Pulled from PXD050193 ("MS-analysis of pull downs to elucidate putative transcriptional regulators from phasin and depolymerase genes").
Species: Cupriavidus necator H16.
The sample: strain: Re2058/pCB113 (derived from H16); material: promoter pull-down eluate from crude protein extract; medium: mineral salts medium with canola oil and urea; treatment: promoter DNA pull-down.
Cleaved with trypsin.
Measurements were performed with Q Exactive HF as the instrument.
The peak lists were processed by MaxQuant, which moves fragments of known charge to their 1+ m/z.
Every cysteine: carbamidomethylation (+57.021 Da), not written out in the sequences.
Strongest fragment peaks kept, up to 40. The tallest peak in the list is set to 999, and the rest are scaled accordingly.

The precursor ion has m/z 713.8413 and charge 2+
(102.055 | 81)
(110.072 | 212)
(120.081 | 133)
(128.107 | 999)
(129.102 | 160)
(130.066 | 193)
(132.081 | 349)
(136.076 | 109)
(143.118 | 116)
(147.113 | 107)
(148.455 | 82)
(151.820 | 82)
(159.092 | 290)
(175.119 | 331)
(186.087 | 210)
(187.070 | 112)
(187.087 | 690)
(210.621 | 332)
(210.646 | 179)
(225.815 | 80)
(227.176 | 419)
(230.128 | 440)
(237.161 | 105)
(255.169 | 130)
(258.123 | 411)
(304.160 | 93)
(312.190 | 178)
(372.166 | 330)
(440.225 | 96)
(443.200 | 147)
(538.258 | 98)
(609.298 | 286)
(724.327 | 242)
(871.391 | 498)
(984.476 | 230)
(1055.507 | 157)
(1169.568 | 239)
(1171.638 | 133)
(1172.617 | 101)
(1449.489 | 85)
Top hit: AWNALFDAYAER (prob. 99%)
Formula: C66H91N17O19
Theoretical neutral mass: 1425.6677 Da
Share of listed intensity explained: 48%
Neutral mass: 1425.668 Da
Marked peaks: 102.055 Imm-E; 120.081 Imm-F; 136.076 Imm-Y; 159.092 Imm-W; 175.119 y1; 186.087 internal-NA; 187.070 internal-DA; 230.128 a2; 258.123 b2; 304.160 y2; 372.166 b3; 443.200 b4; 538.258 y4; 609.298 y5; 724.327 y6; 871.391 y7; 984.476 y8; 1055.507 y9; 1169.568 y10